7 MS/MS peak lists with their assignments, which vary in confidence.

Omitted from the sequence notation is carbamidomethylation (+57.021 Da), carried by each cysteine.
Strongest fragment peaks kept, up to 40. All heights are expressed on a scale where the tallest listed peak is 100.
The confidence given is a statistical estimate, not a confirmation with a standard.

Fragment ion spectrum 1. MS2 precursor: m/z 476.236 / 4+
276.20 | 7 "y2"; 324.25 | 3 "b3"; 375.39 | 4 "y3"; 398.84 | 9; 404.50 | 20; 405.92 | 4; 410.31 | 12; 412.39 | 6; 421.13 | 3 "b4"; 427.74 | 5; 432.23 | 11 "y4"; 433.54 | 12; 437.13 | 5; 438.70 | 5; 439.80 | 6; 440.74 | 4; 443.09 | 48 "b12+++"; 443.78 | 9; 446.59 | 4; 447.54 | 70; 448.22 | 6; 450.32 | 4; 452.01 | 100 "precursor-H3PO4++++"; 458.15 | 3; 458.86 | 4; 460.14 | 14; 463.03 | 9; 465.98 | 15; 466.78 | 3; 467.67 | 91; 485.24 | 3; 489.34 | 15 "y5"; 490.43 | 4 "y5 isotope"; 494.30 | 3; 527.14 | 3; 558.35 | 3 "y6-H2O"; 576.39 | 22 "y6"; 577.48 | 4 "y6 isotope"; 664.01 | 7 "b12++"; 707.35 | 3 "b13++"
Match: HGEPLKKSS[Phospho]GPQSGGVTR - 50%; alternatively HGEPLKKS[Phospho]SGPQSGGVTR - 35%
The fragments leave the site open.
Precursor neutral mass: 1900.915 Da

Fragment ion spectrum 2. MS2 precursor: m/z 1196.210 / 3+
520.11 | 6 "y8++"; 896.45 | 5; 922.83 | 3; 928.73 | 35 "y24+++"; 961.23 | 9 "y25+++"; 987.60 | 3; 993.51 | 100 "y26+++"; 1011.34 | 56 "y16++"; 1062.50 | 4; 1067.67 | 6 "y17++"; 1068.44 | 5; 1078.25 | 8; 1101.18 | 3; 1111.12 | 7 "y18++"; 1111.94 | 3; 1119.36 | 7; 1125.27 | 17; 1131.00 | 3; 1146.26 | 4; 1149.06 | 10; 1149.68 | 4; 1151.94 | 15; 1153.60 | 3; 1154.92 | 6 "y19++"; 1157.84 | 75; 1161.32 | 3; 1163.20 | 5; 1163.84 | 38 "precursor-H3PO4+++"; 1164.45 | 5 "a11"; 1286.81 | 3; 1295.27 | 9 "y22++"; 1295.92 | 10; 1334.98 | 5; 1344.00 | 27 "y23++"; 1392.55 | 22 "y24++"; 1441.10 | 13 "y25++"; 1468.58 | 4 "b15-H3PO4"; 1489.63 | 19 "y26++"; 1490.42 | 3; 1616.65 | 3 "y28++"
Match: S[Phospho]TSSS[Phospho]PPPPPPSSSLPQQEQEQDQQQLPLRR - 30%; alternatively STS[Phospho]SS[Phospho]PPPPPPSSSLPQQEQEQDQQQLPLRR - 15%; alternatively STSS[Phospho]S[Phospho]PPPPPPSSSLPQQEQEQDQQQLPLRR - 10%; alternatively S[Phospho]TSS[Phospho]SPPPPPPSSSLPQQEQEQDQQQLPLRR - 10%
The fragments leave the site open.
Precursor neutral mass: 3585.608 Da

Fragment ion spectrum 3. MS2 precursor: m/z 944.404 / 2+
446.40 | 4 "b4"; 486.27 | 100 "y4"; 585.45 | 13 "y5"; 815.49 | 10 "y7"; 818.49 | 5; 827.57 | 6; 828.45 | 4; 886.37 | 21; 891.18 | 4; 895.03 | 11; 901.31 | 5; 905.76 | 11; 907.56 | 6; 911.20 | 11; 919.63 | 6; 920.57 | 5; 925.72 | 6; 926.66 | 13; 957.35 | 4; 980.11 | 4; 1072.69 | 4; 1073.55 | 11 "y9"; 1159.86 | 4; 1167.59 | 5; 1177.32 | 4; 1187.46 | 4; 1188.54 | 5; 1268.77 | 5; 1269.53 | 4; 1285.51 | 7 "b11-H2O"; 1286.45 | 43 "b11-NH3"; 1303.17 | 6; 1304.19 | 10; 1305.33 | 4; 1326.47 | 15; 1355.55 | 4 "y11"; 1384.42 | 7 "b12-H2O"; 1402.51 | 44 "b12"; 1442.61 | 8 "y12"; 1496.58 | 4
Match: FAQVSS[Phospho]DEEDDVPITR - 80%; alternatively FAQVS[Phospho]SDEEDDVPITR - 10%
The fragments leave the site open.
Precursor neutral mass: 1886.793 Da

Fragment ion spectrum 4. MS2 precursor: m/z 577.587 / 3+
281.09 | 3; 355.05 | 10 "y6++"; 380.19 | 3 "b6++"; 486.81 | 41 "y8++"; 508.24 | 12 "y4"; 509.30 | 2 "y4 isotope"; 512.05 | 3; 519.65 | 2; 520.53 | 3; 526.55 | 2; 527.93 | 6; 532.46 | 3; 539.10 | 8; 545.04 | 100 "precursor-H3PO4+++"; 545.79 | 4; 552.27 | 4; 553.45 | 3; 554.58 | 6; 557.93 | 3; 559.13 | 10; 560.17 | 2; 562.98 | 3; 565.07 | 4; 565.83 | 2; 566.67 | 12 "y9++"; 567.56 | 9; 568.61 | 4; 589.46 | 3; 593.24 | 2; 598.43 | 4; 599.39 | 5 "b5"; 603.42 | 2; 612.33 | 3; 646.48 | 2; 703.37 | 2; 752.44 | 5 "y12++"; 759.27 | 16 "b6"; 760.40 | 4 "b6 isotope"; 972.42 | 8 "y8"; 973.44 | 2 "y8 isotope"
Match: VKEELCPS[Phospho]SLPS[Phospho]PK - 55%; alternatively VKEELCPSS[Phospho]LPS[Phospho]PK - 30%
The fragments leave the site open.
Precursor neutral mass: 1729.739 Da

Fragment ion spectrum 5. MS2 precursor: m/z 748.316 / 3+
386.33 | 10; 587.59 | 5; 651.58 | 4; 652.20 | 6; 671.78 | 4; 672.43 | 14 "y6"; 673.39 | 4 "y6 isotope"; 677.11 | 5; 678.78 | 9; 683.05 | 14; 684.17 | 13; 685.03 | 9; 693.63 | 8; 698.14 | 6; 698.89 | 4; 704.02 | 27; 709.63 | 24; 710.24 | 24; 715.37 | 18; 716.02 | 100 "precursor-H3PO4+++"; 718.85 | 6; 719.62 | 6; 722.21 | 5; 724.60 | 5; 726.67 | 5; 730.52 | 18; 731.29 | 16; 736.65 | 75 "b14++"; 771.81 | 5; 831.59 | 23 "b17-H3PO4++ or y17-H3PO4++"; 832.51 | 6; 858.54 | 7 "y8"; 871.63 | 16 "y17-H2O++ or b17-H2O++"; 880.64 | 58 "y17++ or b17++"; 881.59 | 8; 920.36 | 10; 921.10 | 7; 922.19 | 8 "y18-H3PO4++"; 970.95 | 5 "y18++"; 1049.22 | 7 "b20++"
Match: SSQT[Phospho]PS[Phospho]PSHSASASVTSSLHK - 15%; alternatively SSQTPS[Phospho]PSHSAS[Phospho]ASVTSSLHK - 10%; alternatively SSQTPS[Phospho]PS[Phospho]HSASASVTSSLHK - 10%; alternatively SSQTPS[Phospho]PSHS[Phospho]ASASVTSSLHK - 10%
The fragments leave the site open.
Precursor neutral mass: 2241.926 Da

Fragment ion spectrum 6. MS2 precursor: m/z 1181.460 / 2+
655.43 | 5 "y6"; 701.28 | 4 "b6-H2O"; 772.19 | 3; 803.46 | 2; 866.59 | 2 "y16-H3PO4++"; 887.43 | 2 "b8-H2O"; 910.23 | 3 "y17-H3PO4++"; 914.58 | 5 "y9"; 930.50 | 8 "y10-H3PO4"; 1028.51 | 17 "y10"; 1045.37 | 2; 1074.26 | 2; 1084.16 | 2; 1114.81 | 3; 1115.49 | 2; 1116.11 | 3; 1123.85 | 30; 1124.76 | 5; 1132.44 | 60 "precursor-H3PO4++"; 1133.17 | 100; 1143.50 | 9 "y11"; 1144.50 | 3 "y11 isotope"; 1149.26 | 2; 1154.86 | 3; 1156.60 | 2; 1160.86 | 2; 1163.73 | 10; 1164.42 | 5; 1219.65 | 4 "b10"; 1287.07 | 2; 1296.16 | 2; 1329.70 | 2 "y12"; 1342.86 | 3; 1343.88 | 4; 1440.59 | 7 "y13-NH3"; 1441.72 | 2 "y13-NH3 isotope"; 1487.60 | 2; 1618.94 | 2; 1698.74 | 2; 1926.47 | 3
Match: [Acetyl]-MNGTSWADQWDNSGDS[Phospho]AKGGR - 75%; alternatively [Acetyl]-MNGTSWADQWDNS[Phospho]GDSAKGGR - 10%
The fragments leave the site open.
Precursor neutral mass: 2360.905 Da

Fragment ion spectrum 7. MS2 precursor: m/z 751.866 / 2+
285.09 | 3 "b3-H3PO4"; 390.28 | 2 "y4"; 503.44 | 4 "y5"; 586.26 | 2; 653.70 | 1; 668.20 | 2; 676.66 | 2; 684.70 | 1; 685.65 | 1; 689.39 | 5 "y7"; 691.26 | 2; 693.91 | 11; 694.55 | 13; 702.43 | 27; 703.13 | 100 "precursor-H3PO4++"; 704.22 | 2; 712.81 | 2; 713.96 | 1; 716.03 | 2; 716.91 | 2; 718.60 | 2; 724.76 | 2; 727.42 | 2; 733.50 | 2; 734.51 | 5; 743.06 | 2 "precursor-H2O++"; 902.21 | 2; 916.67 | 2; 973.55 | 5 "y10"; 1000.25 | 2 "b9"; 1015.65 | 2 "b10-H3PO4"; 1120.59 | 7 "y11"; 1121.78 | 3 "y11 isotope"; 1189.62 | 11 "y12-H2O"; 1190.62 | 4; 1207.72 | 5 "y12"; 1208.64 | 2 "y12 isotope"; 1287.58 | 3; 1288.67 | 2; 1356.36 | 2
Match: S[Phospho]KSFGNLGEIGSVK - 80%; alternatively SKS[Phospho]FGNLGEIGSVK - 15%
The fragments leave the site open.
Precursor neutral mass: 1501.717 Da

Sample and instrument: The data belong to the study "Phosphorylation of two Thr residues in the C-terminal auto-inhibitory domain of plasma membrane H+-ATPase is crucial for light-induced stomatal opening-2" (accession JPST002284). Origin (species): Arabidopsis thaliana. Digestion was done with trypsin. Instrument | LTQ Orbitrap. MS2 resolution: low (0.5 m/z tolerance).